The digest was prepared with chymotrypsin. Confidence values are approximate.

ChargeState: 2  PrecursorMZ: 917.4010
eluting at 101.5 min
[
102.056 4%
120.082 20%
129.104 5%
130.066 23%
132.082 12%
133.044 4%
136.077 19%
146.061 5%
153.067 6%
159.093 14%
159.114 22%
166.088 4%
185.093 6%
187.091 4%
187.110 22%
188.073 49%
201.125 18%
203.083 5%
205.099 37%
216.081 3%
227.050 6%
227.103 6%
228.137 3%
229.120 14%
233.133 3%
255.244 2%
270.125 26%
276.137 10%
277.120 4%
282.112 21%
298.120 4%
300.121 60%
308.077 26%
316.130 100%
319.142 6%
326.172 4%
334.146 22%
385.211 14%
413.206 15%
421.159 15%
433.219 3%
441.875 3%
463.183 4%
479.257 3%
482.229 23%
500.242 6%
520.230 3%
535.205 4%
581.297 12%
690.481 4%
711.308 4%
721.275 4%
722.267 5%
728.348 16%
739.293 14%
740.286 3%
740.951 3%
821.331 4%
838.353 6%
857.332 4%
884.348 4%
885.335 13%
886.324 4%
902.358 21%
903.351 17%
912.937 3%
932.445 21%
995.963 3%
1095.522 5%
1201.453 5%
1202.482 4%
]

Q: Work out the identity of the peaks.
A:
  205.099 y1
  334.146 y2
  433.219 y3
  932.445 y8
  1095.522 y9
  308.077 b2
  421.159 b3
  535.205 b4
  739.293 b6
  902.358 b7
  1201.453 b10
  316.130 y2-H2O
  721.275 b6-H2O
  722.267 b6-NH3
  884.348 b7-H2O
  885.335 b7-NH3
  133.044 a1
  159.114 internal SV-CO
  185.093 internal PS
  187.110 internal SV
  201.125 internal IS
  228.137 internal IN
  229.120 internal DI
  282.112 internal PSD-H2O
  300.121 internal PSD
  319.142 internal NGF
  413.206 internal PSDI
  463.183 internal YPSD
  500.242 internal PSDIS
  102.056 Imm-E
  120.082 Imm-F
  136.077 Imm-Y
  159.093 Imm-W

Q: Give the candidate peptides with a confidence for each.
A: C[Carbamidomethyl]M[Oxidation]INGFYPSDISVEW, very high